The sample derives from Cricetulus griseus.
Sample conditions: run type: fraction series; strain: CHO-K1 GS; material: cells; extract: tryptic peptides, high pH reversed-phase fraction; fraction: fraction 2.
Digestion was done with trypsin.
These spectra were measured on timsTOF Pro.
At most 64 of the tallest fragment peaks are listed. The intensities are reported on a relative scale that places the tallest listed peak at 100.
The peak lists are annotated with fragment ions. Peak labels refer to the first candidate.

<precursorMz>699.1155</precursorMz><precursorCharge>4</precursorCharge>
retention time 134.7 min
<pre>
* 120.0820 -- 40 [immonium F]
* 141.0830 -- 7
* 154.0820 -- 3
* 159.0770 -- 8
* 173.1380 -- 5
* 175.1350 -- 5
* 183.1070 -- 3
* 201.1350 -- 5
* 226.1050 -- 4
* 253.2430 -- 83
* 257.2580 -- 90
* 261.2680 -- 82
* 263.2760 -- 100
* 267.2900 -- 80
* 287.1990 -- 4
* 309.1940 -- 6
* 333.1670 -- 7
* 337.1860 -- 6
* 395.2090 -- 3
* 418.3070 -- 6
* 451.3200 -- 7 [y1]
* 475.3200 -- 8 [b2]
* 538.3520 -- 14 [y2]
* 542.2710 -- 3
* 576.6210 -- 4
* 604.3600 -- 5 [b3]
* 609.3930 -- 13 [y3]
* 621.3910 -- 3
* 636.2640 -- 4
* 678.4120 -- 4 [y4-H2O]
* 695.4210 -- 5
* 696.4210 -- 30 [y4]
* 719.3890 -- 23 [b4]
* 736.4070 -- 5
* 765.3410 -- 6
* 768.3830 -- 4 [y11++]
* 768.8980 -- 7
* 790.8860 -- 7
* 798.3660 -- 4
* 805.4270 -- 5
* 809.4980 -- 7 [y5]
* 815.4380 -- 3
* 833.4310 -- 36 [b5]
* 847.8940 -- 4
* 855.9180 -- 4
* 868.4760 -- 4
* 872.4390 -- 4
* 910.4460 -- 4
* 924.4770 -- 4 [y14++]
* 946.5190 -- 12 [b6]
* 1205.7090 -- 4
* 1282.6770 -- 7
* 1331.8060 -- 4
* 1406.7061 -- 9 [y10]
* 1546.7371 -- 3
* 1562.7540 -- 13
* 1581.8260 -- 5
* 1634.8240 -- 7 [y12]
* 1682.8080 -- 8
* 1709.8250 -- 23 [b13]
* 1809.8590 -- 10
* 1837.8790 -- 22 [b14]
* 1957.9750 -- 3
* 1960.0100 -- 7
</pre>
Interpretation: (tmtpro)-LGEDNINVVEGNEQFISASK(tmtpro) + a sodium ion in place of a proton (+21.982 Da) (site open) (confidence 90%)
Taxon: Bos taurus